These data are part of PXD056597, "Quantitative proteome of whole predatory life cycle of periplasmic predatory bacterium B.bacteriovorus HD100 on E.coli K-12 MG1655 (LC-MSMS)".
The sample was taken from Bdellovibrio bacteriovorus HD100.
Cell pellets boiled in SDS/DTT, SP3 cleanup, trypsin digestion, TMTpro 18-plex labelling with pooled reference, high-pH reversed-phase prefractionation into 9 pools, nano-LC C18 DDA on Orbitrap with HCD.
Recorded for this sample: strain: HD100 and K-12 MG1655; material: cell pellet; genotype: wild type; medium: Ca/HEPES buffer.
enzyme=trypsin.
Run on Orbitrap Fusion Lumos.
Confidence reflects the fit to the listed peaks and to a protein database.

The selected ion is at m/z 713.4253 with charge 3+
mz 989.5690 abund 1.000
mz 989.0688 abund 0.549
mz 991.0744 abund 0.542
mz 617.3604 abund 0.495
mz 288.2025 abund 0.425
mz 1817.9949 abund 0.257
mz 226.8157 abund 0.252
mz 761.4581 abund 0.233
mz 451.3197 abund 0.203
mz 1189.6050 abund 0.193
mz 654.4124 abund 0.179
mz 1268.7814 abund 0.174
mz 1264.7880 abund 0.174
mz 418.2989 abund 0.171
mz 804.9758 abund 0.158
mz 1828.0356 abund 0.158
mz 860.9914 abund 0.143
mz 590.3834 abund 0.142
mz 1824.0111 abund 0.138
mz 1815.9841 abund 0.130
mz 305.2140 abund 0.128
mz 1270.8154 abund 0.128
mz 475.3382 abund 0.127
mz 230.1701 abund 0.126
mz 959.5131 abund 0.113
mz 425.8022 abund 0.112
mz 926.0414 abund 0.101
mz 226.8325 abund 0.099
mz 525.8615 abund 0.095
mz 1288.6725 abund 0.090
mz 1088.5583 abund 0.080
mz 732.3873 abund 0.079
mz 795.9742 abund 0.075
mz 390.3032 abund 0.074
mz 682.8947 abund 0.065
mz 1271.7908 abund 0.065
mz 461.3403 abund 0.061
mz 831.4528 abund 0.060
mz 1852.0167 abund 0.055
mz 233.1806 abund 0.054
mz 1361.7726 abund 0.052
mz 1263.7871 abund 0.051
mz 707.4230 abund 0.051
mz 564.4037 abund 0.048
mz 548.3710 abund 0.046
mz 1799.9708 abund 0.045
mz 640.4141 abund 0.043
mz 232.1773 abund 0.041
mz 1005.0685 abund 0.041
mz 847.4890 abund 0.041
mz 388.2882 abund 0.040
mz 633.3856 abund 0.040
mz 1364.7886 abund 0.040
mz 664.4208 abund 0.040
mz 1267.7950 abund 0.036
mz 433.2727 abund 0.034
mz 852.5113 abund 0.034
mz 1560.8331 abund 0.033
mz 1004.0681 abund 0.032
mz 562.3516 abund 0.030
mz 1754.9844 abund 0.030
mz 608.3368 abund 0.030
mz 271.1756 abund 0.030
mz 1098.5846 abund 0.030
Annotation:
  288.2025 y2 +IR
  617.3604 y5 +SIE
  732.3873 y6 +D
  831.4528 y7 +V
  959.5131 y8 +Q
  1088.5583 y9 +E
  1189.6050 y10 +T
  1288.6725 y11 +V
  860.9914 y12++ +K[TMTpro]
  418.2989 b1 +[TMTpro]-I
  425.8022 b2++ +K[TMTpro]
  475.3382 b3++ +V
  525.8615 b4++ +T
  590.3834 b5++ +E
  654.4124 b6++ +Q
  761.4581 b8++ +VD
  804.9758 b9++ +S
  926.0414 b11++ +IE
  271.1756 y2-NH3
  795.9742 b9-H2O++
  852.5113 b10-H2O++
  390.3032 a1
  707.4230 parent-H2O+++
  305.2140 whole tag
Leading candidate: [TMTpro]-IK[TMTpro]VTEQVDSIEIR [99%]
Elemental formula: C82[13C]14H166N20[15N]4O29
Calculated mass: 2137.2604 Da
Bond coverage: 10 of 12
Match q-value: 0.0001
Taxon: Bdellovibrio bacteriovorus
Residues whose order the peaks leave open: I10-E11, I12-R13